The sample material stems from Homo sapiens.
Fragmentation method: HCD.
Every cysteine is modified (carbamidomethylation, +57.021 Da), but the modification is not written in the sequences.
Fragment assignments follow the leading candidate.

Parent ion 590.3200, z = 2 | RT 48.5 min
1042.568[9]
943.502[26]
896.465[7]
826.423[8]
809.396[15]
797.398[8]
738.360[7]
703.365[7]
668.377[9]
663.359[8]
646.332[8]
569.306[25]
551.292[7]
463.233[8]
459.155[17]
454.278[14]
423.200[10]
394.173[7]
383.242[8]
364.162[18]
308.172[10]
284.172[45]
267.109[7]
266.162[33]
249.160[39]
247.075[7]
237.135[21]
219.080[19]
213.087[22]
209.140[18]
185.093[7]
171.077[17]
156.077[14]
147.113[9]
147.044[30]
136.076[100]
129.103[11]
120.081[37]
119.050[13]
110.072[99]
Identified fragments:
mz,ion
110.072,imm H
284.172,y2
120.081,imm F
266.162,a3
943.502,y9
569.306,y5
237.135,b2
209.140,a2
454.278,y4
129.103,y1-H2O
308.172,internal AVH
423.200,internal DAVH
1042.568,y10
668.377,y6
147.113,y1
383.242,y3
797.398,b8
896.465,b9
551.292,y5-H2O
Best hit: HVGAFVDAVHK (firm)
Mods: none
Formula: C54H82N16O14
Calculated monoisotopic mass: 1178.6196 Da
Share of listed intensity explained: 52%
Bond coverage: 8 of 10
Source protein: Uroporphyrinogen decarboxylase (UROD, P06132)
Location: 349-359
Observed mass: 1178.625 Da